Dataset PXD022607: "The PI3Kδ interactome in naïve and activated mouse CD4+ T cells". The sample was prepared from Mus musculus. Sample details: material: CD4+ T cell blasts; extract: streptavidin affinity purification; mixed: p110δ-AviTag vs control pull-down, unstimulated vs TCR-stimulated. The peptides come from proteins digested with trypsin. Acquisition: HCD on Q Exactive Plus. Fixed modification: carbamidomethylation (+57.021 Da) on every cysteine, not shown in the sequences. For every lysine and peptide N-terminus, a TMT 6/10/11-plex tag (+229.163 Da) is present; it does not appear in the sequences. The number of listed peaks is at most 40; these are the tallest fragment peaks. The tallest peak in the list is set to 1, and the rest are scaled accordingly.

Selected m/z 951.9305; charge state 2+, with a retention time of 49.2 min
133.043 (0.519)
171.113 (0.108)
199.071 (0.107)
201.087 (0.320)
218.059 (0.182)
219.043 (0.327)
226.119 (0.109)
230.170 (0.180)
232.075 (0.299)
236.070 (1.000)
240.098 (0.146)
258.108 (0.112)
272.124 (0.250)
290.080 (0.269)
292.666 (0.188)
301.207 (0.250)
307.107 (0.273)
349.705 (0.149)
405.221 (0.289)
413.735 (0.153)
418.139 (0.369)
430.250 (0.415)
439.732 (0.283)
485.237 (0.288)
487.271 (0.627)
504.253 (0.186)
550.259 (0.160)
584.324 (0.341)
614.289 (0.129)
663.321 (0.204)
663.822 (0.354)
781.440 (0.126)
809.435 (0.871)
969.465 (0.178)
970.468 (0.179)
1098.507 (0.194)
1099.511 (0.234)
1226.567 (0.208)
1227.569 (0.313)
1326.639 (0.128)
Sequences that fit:
* AEGPPQCEQVAEAACG [secure, 99%]
Mods: only the fixed ones
Elemental formula: C74[13C]4H124N21[15N]O29S2
Precursor error: +0.7 ppm
Explained intensity: 61%
Cleavages seen: 10 of 15
Protein match: Tyrosine-protein kinase ZAP-70 (Zap70, P43404)
Location: 603-618
Measured neutral mass: 1901.846 Da
Order not shown by the fragments: P5-Q6, V10-A13, C15-G16
What each peak is: 133.04 (Imm-C(cam)); 218.06 (y2-H2O); 230.17 (intact tag); 236.07 (y2); 272.12 (internal-AEA); 301.21 (b1); 307.11 (y3); 418.14 (internal-QCE); 430.25 (b2); 487.27 (b3); 584.32 (b4); 781.44 (a6); 809.44 (b6); 969.47 (b7); 970.47 (b7 iso1); 1098.51 (b8); 1099.51 (b8 iso1); 1226.57 (b9); 1227.57 (b9 iso1)